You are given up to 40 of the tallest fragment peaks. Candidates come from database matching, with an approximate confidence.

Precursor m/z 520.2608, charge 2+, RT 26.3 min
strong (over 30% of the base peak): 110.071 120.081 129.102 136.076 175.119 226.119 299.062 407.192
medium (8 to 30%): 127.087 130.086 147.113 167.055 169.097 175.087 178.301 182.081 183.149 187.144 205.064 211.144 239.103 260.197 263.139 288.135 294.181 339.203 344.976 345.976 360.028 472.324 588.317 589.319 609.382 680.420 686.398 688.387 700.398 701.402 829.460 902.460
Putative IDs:
  M[+15.9949]GFVEEALK	very high, 99%
Bond coverage: 5 of 8; Source protein: C-type lectin domain-containing protein (O3P69_020344, A0AAW0TM25); Protein positions: 107-115
Annotated peaks: 120.081 -> imm. F | 129.102 -> y1-H2O | 130.086 -> y1-NH3 | 147.113 -> y1 | 205.064 -> b2 | 260.197 -> y2 | 288.135 -> b3-CH4SO | 589.319 -> y5 | 688.387 -> y6

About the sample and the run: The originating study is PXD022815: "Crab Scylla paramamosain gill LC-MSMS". The biological material was derived from Scylla paramamosain. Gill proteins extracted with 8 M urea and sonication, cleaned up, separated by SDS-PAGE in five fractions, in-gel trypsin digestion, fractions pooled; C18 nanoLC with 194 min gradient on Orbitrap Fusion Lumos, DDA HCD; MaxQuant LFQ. Digestion protease: trypsin. Instrument: Orbitrap Fusion Lumos (fragmentation by HCD).